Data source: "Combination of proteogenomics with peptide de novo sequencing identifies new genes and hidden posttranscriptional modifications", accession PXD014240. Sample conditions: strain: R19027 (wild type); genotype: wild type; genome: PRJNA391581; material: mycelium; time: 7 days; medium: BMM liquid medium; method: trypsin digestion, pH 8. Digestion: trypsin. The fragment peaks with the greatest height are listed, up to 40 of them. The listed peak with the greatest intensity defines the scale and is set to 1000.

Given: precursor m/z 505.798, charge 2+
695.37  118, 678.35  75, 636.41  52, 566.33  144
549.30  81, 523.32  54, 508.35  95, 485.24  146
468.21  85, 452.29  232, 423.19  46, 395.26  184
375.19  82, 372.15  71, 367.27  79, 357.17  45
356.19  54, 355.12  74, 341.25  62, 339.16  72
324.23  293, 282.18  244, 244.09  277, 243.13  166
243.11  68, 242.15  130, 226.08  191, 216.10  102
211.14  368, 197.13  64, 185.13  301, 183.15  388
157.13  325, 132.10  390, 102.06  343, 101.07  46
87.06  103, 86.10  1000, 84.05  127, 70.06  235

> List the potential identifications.
IAPILQNEL (almost certain)

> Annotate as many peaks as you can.
86.10 is Imm-L/I; 132.10 is y1; 183.15 is internal PI-CO; 211.14 is internal PI; 102.06 is Imm-E; 157.13 is a2; 185.13 is b2; 324.23 is internal PIL; 244.09 is internal NE; 282.18 is b3; 70.06 is Imm-P; 452.29 is internal PILQ; 226.08 is internal NE-H2O; 395.26 is b4; 243.13 is y2-H2O; 485.24 is y4-H2O; 566.33 is internal PILQN; 242.15 is internal LQ; 84.05 is Imm-E-H2O; 695.37 is internal PILQNE; 87.06 is Imm-N; 216.10 is internal NE-CO; 508.35 is b5; 375.19 is y3; 367.27 is a4; 372.15 is internal QNE; 243.11 is internal QN; 356.19 is internal LQN; 636.41 is b6; 101.07 is Imm-Q; 357.17 is y3-H2O

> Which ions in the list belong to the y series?
y1 and y3.